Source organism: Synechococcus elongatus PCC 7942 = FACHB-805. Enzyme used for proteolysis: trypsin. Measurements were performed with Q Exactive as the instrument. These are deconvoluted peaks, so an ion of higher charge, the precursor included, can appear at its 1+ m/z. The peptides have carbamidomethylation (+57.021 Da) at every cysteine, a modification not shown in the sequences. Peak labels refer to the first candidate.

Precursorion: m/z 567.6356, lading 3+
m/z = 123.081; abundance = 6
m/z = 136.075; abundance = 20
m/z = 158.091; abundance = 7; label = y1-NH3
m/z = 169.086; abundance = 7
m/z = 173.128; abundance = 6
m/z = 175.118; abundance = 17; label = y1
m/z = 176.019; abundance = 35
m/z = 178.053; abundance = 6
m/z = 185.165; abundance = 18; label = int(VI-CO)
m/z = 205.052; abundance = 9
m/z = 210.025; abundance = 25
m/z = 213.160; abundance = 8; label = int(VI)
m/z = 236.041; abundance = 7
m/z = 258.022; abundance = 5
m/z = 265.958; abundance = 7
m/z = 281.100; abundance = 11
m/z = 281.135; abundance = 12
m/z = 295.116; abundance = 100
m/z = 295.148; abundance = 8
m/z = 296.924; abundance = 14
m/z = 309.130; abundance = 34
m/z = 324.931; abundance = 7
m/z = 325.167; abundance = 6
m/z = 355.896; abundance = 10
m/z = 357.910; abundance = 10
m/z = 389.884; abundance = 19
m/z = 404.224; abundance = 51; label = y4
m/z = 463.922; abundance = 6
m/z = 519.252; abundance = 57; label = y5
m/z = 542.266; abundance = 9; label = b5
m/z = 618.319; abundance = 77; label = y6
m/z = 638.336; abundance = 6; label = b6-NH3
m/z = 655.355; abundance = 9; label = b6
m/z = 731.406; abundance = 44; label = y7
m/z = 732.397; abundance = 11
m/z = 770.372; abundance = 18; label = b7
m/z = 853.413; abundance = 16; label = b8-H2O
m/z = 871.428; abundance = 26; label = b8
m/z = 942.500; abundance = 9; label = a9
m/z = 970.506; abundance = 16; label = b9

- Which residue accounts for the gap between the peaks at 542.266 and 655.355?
  gap=113.089; residue=leucine or isoleucine (L/I); residue mass=113.084

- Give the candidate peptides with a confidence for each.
  - ARQEGIDTVIVDTAGR (prob. 99%)